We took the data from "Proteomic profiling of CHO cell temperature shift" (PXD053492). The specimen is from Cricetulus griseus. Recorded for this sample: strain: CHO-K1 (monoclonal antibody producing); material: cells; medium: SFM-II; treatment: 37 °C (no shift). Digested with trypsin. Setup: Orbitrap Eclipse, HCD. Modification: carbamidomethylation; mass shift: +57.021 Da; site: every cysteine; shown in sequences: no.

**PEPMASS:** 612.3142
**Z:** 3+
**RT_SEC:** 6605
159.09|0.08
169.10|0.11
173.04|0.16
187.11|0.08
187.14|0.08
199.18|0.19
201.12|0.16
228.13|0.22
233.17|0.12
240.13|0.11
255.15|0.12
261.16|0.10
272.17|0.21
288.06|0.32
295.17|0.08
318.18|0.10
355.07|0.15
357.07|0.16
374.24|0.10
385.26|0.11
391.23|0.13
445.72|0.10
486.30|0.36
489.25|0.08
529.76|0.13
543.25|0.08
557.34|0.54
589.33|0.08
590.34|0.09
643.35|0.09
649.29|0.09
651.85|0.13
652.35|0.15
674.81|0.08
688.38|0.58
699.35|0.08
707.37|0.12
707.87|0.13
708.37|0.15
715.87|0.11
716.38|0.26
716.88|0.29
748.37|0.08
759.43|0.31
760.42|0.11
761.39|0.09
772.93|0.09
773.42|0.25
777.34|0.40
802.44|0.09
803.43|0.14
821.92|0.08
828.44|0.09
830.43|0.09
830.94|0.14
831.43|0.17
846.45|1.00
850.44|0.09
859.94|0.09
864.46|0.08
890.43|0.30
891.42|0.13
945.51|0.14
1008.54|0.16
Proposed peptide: VQAEDYALVSAMATLPR [0.99]
Chemical formula: C80H131N21O26S | Theoretical neutral mass: 1833.9295 Da | Share of listed intensity explained: 44% | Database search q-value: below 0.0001 | Source protein: Methionine--tRNA ligase, mitochondrial (Mars2, G3HL10) | Residues: 435-451 | Protein's organism: Cricetulus griseus | Precursor neutral mass: 1833.921 Da | Residues whose order the peaks leave open: V1-Q2, A3-D5, Y6-A7, P16-R17
Identified fragments:
846.45,y8
688.38,y6
557.34,y5
777.34,b7
486.30,y4
759.43,y7
890.43,b8
228.13,b2
272.17,y2
945.51,y9
255.15,y2-NH3
169.10,internal VS-H2O
385.26,y3
859.94,y16-NH3++
828.44,y8-H2O
543.25,b5
187.11,internal VS